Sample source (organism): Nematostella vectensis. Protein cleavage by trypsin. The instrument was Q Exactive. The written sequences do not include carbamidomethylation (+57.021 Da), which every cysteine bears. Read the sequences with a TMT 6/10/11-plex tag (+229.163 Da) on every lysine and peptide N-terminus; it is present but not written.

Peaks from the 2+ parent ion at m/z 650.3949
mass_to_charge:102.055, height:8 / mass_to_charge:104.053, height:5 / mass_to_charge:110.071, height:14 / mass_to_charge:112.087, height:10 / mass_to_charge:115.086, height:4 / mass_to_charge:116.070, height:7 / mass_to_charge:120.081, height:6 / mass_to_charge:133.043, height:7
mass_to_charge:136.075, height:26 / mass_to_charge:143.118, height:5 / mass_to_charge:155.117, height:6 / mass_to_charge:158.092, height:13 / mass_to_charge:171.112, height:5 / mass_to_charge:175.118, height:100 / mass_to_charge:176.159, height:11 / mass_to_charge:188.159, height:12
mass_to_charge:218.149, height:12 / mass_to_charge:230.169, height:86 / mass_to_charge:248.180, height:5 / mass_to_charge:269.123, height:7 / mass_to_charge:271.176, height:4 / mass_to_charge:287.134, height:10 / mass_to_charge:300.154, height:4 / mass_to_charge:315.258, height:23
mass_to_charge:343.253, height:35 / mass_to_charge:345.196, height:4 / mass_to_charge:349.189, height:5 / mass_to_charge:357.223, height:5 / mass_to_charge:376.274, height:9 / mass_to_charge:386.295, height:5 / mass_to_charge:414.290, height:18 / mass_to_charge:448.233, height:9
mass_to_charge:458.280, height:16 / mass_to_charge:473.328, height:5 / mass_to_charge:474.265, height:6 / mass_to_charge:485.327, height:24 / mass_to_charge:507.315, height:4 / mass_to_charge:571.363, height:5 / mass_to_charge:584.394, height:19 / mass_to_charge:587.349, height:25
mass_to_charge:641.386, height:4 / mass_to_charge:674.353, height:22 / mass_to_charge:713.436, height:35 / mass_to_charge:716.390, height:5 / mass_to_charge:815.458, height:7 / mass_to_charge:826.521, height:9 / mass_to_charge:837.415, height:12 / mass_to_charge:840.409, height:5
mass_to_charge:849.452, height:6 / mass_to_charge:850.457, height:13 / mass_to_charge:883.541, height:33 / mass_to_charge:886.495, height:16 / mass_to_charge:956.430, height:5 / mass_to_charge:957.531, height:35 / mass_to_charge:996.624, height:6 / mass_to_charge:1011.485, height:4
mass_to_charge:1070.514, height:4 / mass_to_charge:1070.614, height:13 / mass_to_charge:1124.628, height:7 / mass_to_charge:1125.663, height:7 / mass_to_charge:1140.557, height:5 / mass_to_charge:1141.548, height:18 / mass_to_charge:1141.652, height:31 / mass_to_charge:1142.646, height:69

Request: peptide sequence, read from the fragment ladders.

The neutral mass calculated from the precursor m/z 650.3949 and charge 2+ is 1298.775 Da.

y series read C-terminus first; origin at water plus a proton (19.018):
y1 175.118: +156.100 = R
y(n) 474.265: +299.147 = a mass that would fit L/I + W
y(n) 587.349: +113.084 = L/I
y(n) 716.390: +129.041 = E
y(n) 815.458: +99.068 = V
y(n) 886.495: +71.037 = A
y(n) 957.531: +71.036 = A
Last y -> MH+ (whole peptide): 342.25 = L/I with the terminal +229.16

b ladder, starting at 1.007 for a proton, read from the N-terminus:
b1 343.253: +342.246 = L/I with the terminal +229.16
b2 414.290: +71.037 = A
b3 485.327: +71.037 = A
b4 584.394: +99.067 = V
b5 713.436: +129.042 = E
b6 826.521: +113.085 = L/I
b7 883.541: +57.020 = G
b8 996.624: +113.083 = L/I
b9 1125.663: +129.039 = E
Going from the last b ion to the whole peptide (MH+ minus water): 156.11 = R

The sequence assigned to this spectrum is LAAVELGIER, and its computed mass is 1298.776 Da. These steps cannot tell L from I.

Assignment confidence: high
Explained peaks:
- y1, 175.118
- y4, 474.265
- y5, 587.349
- y6, 716.390
- y7, 815.458
- y8, 886.495
- y9, 957.531
- b1, 343.253
- b2, 414.290
- b3, 485.327
- b4, 584.394
- b5, 713.436
- b6, 826.521
- b7, 883.541
- b8, 996.624
- b9, 1125.663
- y1-17, 158.092
- y2-17, 287.134
- a1, 315.258
- a2, 386.295
- prec-18^2, 641.386
- internal AV-28, 143.118
- internal AV, 171.112
- internal AVE, 300.154
- imm. E, 102.055
- imm. R-17, 112.087
- whole tag, 230.169